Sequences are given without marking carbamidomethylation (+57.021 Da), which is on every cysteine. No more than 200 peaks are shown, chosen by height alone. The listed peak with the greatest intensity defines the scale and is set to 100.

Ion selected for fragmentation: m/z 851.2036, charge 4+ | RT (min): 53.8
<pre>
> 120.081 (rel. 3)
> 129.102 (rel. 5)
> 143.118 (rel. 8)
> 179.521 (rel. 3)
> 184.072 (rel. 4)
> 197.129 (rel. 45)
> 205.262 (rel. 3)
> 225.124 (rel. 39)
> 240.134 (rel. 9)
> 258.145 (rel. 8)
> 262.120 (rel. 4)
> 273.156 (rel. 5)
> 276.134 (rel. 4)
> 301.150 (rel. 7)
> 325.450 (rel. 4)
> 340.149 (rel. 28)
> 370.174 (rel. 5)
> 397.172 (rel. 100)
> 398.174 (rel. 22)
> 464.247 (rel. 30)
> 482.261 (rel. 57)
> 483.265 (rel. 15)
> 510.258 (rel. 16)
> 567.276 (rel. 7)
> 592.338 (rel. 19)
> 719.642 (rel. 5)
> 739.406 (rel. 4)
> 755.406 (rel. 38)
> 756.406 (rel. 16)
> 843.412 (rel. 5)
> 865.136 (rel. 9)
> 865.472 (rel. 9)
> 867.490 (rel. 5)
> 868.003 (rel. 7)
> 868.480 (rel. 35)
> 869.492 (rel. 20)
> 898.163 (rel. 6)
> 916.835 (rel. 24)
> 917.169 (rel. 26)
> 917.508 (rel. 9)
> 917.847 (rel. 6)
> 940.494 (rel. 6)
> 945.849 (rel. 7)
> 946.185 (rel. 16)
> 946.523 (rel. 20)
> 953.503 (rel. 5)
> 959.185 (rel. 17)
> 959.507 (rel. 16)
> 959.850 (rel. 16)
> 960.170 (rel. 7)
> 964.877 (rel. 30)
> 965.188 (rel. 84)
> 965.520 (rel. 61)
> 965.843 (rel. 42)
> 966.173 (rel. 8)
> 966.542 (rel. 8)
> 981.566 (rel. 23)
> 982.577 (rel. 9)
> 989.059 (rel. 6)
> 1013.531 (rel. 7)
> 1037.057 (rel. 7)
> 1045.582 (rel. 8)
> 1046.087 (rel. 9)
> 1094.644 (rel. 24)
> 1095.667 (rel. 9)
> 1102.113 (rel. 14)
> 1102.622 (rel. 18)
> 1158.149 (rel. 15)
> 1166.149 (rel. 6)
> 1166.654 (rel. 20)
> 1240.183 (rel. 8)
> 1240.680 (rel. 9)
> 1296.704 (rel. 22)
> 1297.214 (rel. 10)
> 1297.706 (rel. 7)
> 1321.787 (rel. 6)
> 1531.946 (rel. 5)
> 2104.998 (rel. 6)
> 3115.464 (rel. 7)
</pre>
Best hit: (-17.03)-QIDGIGSGVNFQLNNQHKFNILILYSTTRK
Assignment confidence: 0.99
Alternative assignments: n/a
Chemical formula: C153H241N43O45 | Precursor error: -1.1 ppm | Matched intensity: 61% | Protein: F-box only protein 4 (FBXO4, Q9UKT5) | Location: 213-242 | Precursor neutral mass: 3400.785 Da
Peak annotations:
120.081  Imm-F
129.102  y1-H2O
197.129  a2
225.124  b2
240.134  int. IGS-H2O
258.145  int. IGS
262.120  int. NF
276.134  int. FQ
301.150  int. GSGV
340.149  b3
397.172  b4
398.174  b4 13C
482.261  a5
483.265  a5 13C
510.258  b5
567.276  b6
592.338  y5
755.406  y6
756.406  y6 13C
867.490  y14++
868.480  y7
869.492  y7 13C
916.835  y23+++
917.169  y23+++ 13C
917.508  y23+++ 13C2
917.847  y23+++ 13C3
945.849  y24+++
946.185  y24+++ 13C
946.523  y24+++ 13C2
981.566  y8
982.577  y8 13C
1037.057  y17-NH3++
1045.582  y17++
1046.087  y17++ 13C
1094.644  y9
1102.113  y18++
1102.622  y18++ 13C
1166.149  y19++
1296.704  y21++
1297.214  y21++ 13C
1297.706  y21++ 13C2
1321.787  y11

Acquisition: Sample species: Homo sapiens. Proteins were subjected to digestion with trypsin. The spectra were recorded with HCD fragmentation.